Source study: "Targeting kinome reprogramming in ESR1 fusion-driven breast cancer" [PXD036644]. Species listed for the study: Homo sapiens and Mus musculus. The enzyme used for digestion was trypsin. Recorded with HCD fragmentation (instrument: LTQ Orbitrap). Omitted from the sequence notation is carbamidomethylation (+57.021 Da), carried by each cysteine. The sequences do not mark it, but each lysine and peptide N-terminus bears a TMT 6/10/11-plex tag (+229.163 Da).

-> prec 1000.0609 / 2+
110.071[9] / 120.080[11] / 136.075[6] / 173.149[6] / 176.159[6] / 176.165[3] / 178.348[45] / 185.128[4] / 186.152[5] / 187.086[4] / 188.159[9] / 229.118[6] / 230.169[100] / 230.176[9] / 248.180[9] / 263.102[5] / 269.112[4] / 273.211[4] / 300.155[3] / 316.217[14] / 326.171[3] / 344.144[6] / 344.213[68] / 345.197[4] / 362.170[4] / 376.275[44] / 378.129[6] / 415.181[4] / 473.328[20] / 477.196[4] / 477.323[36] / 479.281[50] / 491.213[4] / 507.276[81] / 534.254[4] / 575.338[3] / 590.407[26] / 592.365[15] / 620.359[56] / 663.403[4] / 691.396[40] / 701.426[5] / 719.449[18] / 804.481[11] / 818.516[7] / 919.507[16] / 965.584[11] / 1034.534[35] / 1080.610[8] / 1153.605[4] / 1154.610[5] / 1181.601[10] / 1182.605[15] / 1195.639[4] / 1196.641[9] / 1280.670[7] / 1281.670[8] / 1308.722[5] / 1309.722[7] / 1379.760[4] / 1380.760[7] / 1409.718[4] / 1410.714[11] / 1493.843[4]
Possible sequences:
  NYIALDDFVEITK [0.50]
  NYIALDDFVELTK [0.50]
Mass alone cannot separate the I and L versions.
Peak annotations for the leading candidate:
m/z 120.080: immonium F
m/z 136.075: immonium Y
m/z 185.128: internal-IA
m/z 229.118: internal-LD
m/z 230.169: tag ion
m/z 263.102: internal-DF
m/z 300.155: internal-ALD
m/z 316.217: a1
m/z 344.144: internal-LDD
m/z 344.213: b1
m/z 362.170: internal-DFV
m/z 376.275: y1
m/z 378.129: internal-DDF
m/z 415.181: internal-ALDD
m/z 477.196: internal-DDFV
m/z 477.323: y2
m/z 479.281: a2
m/z 491.213: internal-LDDF
m/z 507.276: b2
m/z 590.407: y3
m/z 592.365: a3
m/z 620.359: b3
m/z 663.403: a4
m/z 691.396: b4
m/z 719.449: y4
m/z 804.481: b5
m/z 818.516: y5
m/z 919.507: b6
m/z 965.584: y6
m/z 1034.534: b7
m/z 1080.610: y7
m/z 1153.605: a8
m/z 1154.610: a8 iso1
m/z 1181.601: b8
m/z 1195.639: y8
m/z 1280.670: b9
m/z 1281.670: b9 iso1
m/z 1308.722: y9
m/z 1309.722: y9 iso1
m/z 1379.760: y10
m/z 1409.718: b10